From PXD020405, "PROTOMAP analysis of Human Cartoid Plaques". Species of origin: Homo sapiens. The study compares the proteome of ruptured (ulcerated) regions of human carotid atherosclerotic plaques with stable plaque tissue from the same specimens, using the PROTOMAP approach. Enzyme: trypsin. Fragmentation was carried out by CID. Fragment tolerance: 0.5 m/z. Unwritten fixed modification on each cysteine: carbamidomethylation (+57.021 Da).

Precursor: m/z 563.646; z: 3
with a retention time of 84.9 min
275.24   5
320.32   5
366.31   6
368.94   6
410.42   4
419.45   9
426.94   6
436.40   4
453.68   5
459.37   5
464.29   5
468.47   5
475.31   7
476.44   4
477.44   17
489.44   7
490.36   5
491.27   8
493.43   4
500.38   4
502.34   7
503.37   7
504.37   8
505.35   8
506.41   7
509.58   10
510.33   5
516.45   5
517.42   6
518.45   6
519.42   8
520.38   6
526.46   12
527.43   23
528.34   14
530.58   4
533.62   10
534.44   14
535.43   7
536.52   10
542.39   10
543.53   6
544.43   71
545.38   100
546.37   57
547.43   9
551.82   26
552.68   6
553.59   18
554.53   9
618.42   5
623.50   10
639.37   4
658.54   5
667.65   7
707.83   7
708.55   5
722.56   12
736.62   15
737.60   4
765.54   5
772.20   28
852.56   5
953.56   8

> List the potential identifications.
NKLPGLITSM[Oxidation]ETIGAK
Posterior probability: 99%
Could also be: none

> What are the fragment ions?
- 772.20: b15²⁺
- 527.43: b10-H2O²⁺
- 477.44: y9²⁺
- 736.62: b7 or b14²⁺
- 623.50: b6
- 536.52: b10²⁺
- 419.45: b8²⁺
- 953.56: y9
- 489.44: y5
- 667.65: y13²⁺
- 426.94: y8²⁺
- 618.42: y6
- 765.54: y7
- 852.56: y8
- 275.24: y3